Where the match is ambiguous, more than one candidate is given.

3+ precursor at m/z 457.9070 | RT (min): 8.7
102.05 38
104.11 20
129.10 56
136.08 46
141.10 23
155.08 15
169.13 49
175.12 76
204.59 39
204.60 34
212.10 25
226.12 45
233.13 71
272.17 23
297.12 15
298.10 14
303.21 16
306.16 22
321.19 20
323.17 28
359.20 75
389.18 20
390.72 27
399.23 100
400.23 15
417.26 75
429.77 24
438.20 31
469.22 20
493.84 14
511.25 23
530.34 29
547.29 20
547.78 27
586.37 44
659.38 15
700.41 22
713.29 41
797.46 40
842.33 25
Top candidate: M[Oxidation]LQADPNKVSPR (high, 99%)
Modified residues: oxidation on M1
Elemental formula: C57H98N18O19S
Explained intensity: 44%
Bond coverage: 7 of 11
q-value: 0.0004
Protein match: RNA-splicing ligase RtcB homolog (Rtcb, Q99LF4)
Residues: 199-210
Species: Mus musculus
Measured neutral mass: 1370.699 Da
Residues whose order the peaks leave open: M1-Q3, A4-D5, K8-V9
Peak assignments: 175.12 = y1; 212.10 = PN internal; 233.13 = a2; 272.17 = y2; 359.20 = y3; 389.18 = b3; 390.72 = y7-NH3 2+; 399.23 = y7 2+; 511.25 = b5-CH4SO; 547.29 = y10-H2O 2+; 547.78 = y10-NH3 2+; 586.37 = y5; 700.41 = y6; 797.46 = y7

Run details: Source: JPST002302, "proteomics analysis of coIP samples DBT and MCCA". The specimen is from Mus musculus. Conditions of this sample: genotype: wild type; treatment: IgG control pull-down. Proteolysis: trypsin. Spectra from Q Exactive, fragmentation method HCD.